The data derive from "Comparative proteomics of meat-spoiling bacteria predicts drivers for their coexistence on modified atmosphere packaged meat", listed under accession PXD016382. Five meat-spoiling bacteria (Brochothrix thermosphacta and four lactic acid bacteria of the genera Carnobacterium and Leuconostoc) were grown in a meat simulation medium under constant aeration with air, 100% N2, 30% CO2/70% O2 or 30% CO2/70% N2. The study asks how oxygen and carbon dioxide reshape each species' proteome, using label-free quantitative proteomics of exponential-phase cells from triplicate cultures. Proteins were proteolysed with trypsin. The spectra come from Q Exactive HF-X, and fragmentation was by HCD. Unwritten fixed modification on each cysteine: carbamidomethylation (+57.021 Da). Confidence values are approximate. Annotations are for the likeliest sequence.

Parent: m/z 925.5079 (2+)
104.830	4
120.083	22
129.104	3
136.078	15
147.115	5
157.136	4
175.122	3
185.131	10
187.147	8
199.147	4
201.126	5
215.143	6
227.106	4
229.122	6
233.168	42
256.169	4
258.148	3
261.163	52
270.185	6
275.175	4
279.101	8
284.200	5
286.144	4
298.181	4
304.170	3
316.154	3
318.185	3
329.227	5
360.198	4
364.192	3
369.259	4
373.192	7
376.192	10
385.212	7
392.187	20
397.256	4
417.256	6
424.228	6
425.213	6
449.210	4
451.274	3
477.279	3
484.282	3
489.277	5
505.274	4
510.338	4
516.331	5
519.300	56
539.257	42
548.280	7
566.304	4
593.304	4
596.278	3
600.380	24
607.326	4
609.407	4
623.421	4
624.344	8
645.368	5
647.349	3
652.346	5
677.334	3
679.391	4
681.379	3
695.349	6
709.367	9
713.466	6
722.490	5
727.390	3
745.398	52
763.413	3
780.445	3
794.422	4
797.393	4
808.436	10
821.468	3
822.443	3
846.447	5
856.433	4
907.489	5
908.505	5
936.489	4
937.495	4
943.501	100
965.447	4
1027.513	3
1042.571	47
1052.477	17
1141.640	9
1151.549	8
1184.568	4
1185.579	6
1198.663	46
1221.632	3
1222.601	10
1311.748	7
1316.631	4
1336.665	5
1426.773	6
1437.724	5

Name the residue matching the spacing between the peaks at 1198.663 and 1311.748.
Between the peaks lies a gap of 113.085, matching leucine or isoleucine (L/I), for which the residue mass is 113.084.

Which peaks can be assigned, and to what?
- 147.12: y1 +K
- 275.18: y2 +Q
- 519.30: y4 +PF
- 745.40: y6 +PE
- 846.45: y7 +T
- 943.50: y8 +P
- 1042.57: y9 +V
- 1141.64: y10 +V
- 1198.66: y11 +G
- 1311.75: y12 +I
- 1426.77: y13 +D
- 261.16: b2 +FL
- 424.23: b3 +Y
- 539.26: b4 +D
- 652.35: b5 +I
- 709.37: b6 +G
- 808.44: b7 +V
- 129.10: y1-H2O
- 258.15: y2-NH3
- 727.39: y6-H2O
- 233.17: a2
- 624.34: a5
- 780.45: a7
- 199.15: int VV
- 227.11: int PE
- 229.12: int DI
- 256.17: int GVV
- 270.19: int IGV
- 279.10: int YD
- 286.14: int DIG
- 298.18: int VPT
- 373.19: int PFQ
- 385.21: int DIGV
- 392.19: int LYD
- 449.21: int YDIG
- 505.27: int LYDI
- 120.08: imm(F)
- 136.08: imm(Y)

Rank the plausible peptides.
1. FLYDIGVVPTPEPFQK [secure, 99%]
Further peaks fit a co-eluting peptide: SLDEGQAVSFDVEDGQR [z=2] - y1 175.12, b2 201.13, b3 316.15, y8 965.45, y9 1052.48, y10 1151.55